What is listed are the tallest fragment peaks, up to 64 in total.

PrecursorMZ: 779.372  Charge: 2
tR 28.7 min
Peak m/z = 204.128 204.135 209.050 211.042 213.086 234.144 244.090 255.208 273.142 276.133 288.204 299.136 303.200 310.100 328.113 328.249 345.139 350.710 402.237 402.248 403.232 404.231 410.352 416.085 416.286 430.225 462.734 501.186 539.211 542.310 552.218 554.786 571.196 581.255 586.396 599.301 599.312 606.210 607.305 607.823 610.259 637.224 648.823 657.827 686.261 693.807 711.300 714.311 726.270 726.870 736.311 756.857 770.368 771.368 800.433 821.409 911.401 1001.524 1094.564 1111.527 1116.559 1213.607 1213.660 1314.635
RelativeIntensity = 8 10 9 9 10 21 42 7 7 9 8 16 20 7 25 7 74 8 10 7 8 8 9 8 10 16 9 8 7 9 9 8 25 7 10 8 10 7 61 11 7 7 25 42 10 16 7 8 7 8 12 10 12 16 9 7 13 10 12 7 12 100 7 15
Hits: unidentified

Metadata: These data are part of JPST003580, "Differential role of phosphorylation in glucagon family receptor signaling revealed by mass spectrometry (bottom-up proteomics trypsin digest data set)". The sample was sourced from Homo sapiens. The sample: strain: FreeStyle 293-F; material: cells; treatment: biotinylated GCGR antagonist; dose: 1 µM; time: 10 min. The protease used was trypsin.